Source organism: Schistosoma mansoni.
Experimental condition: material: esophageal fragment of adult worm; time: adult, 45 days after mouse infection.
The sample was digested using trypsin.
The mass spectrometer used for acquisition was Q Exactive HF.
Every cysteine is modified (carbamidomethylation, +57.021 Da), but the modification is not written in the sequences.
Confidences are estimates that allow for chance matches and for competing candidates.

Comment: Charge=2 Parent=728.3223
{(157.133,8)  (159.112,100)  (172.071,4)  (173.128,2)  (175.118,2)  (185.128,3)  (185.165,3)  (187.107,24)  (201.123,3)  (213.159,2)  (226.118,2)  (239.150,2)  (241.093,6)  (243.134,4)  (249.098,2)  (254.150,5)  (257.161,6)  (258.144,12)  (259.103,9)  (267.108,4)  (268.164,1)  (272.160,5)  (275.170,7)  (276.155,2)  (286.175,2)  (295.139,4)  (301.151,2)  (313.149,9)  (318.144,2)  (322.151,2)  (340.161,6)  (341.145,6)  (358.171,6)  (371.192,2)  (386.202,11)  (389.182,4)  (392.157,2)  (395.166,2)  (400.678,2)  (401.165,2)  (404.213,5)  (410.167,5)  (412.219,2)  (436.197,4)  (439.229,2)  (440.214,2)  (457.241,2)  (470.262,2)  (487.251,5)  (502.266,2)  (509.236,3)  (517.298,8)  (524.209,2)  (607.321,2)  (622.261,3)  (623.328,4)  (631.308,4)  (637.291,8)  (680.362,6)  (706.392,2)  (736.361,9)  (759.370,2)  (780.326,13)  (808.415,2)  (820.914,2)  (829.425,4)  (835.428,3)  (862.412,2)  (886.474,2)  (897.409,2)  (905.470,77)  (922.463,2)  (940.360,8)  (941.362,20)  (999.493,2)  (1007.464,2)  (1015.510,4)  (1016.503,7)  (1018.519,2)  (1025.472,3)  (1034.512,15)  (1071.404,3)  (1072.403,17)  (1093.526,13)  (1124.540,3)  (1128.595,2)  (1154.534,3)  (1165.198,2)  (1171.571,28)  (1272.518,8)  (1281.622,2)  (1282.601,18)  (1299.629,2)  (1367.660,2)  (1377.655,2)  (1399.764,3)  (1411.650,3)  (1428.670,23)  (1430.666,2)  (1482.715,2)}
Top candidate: AISLMCGTADCTR
Conf.: 90%
Mods: only the fixed ones | Molecular formula: C56H98N18O21S3 | Calculated monoisotopic mass: 1454.6316 Da | Share of listed intensity explained: 8% | Bond coverage: 8 of 12 | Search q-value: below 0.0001 | Measured neutral mass: 1454.630 Da | Order not shown by the fragments: A1-I2, G7-T8, A9-D10, C11-T12
Matched peaks: a2 157.13, y1 175.12, b2 185.13, b3-H2O 254.15, b3 272.16, y3 436.20, y5 622.26, y7 780.33, y8 940.36, y9 1071.40
Another precursor seems to contribute: SVGNSVVIEQHEPQYLEQK, 3+, precursor 728.70. Ions: b2 187.11, y2 275.17, b4 358.17, y3 404.21, y4 517.30, y5 680.36, y6 808.42, y7 905.47, y8 1034.51, y9 1171.57, y10 1299.63, y11 1428.67